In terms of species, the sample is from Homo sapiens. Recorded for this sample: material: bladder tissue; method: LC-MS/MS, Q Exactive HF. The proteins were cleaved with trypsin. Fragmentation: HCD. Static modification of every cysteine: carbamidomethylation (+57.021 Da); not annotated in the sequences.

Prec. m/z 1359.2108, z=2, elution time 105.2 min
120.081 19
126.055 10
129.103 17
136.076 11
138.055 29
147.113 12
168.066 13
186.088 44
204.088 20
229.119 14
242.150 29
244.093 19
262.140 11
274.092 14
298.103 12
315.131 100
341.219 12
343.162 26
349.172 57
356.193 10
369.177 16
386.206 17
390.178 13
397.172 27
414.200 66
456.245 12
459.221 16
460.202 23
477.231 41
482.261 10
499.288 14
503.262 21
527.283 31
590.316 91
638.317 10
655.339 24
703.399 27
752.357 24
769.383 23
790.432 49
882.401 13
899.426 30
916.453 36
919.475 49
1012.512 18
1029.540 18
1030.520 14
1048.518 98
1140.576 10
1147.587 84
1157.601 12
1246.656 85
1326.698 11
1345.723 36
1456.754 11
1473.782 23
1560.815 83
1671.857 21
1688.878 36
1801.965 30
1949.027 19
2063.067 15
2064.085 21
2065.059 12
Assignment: ANEVLQNFLQSQVVVEESILQSDK [probable, 90%]
Elemental formula: C118H193N31O42
Source protein: Guanylate-binding protein 4 (GBP4, Q96PP9)
Position in protein: 471-494
Order taken from the database: A1-N2
Peak identities: imm(F) = 120.08 | y1-18 = 129.10 | y1 = 147.11 | b2 = 186.09 | EV internal = 229.12 | LQ internal = 242.15 | NE internal = 244.09 | y2 = 262.14 | b3-17 = 298.10 | b3 = 315.13 | VLQ internal = 341.22 | NEV internal = 343.16 | y3 = 349.17 | LQN internal = 356.19 | a4 = 386.21 | QNF internal = 390.18 | b4-17 = 397.17 | b4 = 414.20 | NEVL internal = 456.25 | y4-18 = 459.22 | y4-17 = 460.20 | y4 = 477.23 | a5 = 499.29 | LQNF internal = 503.26 | b5 = 527.28 | y5 = 590.32 | b6-17 = 638.32 | b6 = 655.34 | y6 = 703.40 | b7-17 = 752.36 | b7 = 769.38 | y7 = 790.43 | b8-17 = 899.43 | b8 = 916.45 | y8 = 919.48 | b9-17 = 1012.51 | b9 = 1029.54 | y9 = 1048.52 | b10-17 = 1140.58 | y10 = 1147.59 | b10 = 1157.60 | y11 = 1246.66 | y12 = 1345.72 | y13-17 = 1456.75 | y13 = 1473.78 | y14 = 1560.82 | y15-17 = 1671.86 | y15 = 1688.88 | y16 = 1801.97 | y17 = 1949.03 | y18 = 2063.07 | y18 M+1 = 2064.09